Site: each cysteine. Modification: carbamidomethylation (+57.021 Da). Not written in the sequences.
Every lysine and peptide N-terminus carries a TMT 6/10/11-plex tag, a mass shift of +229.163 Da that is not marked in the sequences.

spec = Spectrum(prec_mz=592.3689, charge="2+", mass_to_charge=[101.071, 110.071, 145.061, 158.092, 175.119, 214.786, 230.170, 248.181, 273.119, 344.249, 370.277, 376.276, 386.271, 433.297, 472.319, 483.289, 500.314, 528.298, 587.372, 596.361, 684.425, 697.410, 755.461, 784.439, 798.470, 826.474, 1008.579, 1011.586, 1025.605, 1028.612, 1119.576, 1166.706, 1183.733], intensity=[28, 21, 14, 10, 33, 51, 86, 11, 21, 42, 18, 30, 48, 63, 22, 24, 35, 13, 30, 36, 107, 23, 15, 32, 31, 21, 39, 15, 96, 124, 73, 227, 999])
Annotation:
mz,ion
230.170,whole tag
376.276,y1+
386.271,b1+
433.297,y2+
472.319,a2+
483.289,b2-NH3+
500.314,b2+
587.372,y4+
684.425,y5+
798.470,y6+
1183.733,p+
Candidate: RNPPGGK
Est. probability: 98%
Theoretical neutral mass: 1182.7239 Da
Precursor mass error: -0.5 ppm
Matched intensity: 60%
Bond coverage: 5 of 6
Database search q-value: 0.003
Taxon: Homo sapiens
Observed mass: 1182.723 Da

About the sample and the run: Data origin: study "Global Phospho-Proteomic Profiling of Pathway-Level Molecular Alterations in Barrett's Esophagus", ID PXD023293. The sample was taken from Homo sapiens. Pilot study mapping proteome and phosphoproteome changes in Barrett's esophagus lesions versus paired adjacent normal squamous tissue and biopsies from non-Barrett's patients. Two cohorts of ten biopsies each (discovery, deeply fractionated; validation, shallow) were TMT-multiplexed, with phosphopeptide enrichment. Proteolysis: trypsin. Instrument for these spectra: Q Exactive HF-X. Processing: isotope clusters collapsed and converted to charge 1; other peaks left as measured.